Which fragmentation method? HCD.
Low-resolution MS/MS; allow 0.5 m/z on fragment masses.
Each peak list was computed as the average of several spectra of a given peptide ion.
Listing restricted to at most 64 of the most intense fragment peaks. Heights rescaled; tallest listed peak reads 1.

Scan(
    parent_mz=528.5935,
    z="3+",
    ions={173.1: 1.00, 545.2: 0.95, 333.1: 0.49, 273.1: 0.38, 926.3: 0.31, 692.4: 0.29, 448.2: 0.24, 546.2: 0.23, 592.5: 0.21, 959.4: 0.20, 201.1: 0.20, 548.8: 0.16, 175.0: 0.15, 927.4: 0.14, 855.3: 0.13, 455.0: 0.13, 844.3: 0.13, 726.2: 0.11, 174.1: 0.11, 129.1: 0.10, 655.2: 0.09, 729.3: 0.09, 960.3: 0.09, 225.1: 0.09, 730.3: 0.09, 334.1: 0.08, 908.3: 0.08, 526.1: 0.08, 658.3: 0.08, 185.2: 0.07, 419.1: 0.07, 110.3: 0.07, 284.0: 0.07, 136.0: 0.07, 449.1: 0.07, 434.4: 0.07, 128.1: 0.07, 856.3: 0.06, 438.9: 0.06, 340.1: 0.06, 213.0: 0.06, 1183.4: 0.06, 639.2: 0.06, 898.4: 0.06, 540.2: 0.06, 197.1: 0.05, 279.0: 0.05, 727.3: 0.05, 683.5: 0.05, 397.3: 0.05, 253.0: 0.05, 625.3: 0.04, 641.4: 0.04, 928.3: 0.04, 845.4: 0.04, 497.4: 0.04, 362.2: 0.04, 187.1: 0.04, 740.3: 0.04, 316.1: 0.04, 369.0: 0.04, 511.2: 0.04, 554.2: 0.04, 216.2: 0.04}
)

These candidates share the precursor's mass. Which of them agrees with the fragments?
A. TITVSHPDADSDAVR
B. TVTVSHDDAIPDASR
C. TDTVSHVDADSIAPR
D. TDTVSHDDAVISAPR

B fits best. b and y ions matched to peaks: 5 for A, 19 for B, 8 for C and 2 for D.

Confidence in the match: 0.99
Peak identities: 173.1 (a2) | 175.0 (y1) | 201.1 (b2) | 273.1 (y5^2) | 284.0 (b3-H2O) | 316.1 (y3-NH3) | 333.1 (y3) | 419.1 (b8-H2O^2) | 448.2 (y4) | 449.1 (y4+i) | 511.2 (b10-H2O^2) | 545.2 (y5) | 546.2 (y5+i) | 548.8 (y10^2) | 592.5 (y11^2) | 625.3 (b6) | 658.3 (y6) | 692.4 (y13^2) | 729.3 (y7) | 740.3 (b7) | 844.3 (y8) | 845.4 (y8+i) | 855.3 (b8) | 856.3 (b8+i) | 908.3 (b9-H2O) | 926.3 (b9) | 927.4 (b9+i) | 959.4 (y9) | 960.3 (y9+i) | 1183.4 (y11)